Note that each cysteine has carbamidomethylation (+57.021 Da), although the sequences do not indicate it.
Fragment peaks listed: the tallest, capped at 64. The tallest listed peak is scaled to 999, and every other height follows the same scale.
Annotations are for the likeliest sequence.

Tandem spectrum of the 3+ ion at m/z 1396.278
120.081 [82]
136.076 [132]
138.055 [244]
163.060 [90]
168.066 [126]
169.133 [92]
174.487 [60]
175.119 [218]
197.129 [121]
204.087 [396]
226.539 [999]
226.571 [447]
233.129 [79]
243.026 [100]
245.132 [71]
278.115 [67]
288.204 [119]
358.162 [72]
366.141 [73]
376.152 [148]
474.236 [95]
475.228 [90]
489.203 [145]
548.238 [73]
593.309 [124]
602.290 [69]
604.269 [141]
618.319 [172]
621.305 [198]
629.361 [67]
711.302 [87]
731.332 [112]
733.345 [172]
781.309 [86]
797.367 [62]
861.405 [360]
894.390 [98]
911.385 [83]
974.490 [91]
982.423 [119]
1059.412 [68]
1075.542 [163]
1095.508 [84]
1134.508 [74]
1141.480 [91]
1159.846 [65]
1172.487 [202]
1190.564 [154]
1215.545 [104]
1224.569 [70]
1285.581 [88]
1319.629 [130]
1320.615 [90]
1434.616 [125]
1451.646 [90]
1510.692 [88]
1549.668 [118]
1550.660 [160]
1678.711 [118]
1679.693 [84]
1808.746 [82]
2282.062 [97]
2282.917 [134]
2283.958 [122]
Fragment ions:
y1 175.119
y2 288.204
y5 618.319
y6 733.345
y7 861.405
y8 974.490
y9 1075.542
y10 1190.564
y11 1319.629
y12 1434.616
y13 1549.668
y14 1678.711
y19++ 1141.480
y24++ 1451.646
b2 245.132
b4 489.203
b5 602.290
b6 731.332
b7 894.390
b9 1172.487
b10 1285.581
internal EDI 358.162
internal PYD 376.152
internal PVYN 474.236
internal PVYNF 621.305
imm F 120.081
imm Y 136.076
y13 iso1 1550.660
Top hit: IMEDIEYYDIPVYNFPYDVEEDDEDTIQDNSELR, high, 99%
Chemical formula: C184H264N40O70S; Intensity explained: 43%; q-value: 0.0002; Neutral mass: 4185.812 Da; Order taken from the database: I1-M2, E3-D4, Y8-D9, P11-F15, P16-E20, N30-E32

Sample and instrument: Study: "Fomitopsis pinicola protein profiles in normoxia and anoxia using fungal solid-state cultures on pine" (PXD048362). The sample analysed here came from Fomitopsis pinicola. Digestion enzyme: trypsin. The mass spectrometer used for acquisition was Orbitrap Exploris 480.